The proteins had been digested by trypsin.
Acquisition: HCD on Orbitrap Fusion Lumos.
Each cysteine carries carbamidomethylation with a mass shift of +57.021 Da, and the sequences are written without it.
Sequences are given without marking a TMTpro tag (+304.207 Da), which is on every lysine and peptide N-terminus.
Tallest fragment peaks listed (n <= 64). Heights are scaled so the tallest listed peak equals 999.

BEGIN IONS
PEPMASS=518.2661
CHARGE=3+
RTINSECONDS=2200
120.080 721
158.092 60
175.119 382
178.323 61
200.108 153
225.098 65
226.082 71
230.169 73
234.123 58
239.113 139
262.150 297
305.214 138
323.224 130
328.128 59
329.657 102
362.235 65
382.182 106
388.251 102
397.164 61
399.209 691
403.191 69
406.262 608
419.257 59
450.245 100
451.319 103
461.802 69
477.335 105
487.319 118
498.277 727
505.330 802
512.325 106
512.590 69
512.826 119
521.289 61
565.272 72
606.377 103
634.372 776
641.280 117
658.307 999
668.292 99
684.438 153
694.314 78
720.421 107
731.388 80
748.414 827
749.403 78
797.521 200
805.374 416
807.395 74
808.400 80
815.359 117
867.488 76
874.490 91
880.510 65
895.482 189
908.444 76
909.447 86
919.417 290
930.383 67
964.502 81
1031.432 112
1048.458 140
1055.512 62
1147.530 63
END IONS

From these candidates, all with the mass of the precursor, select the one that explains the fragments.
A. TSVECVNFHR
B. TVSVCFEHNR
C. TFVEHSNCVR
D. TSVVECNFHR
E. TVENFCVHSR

E: TVENFCVHSR.

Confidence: 0.99
Assignments: 120.080 imm. F, 158.092 y(1)-NH3, 175.119 y(1), 200.108 y(3)++, 225.098 int HS, 262.150 y(2), 305.214 whole tag, 329.657 y(5)++, 382.182 y(3)-NH3, 397.164 int CVH, 399.209 y(3), 403.191 y(6)++, 406.262 b(1), 477.335 a(2), 487.319 b(2)-H2O, 498.277 y(4), 505.330 b(2), 512.590 prec-NH3+++, 606.377 a(3), 634.372 b(3), 641.280 y(5)-NH3, 658.307 y(5), 720.421 a(4), 731.388 b(4)-NH3, 748.414 b(4), 805.374 y(6), 867.488 a(5), 895.482 b(5), 919.417 y(7), 1031.432 y(8)-NH3, 1048.458 y(8), 1055.512 b(6), 1147.530 y(9)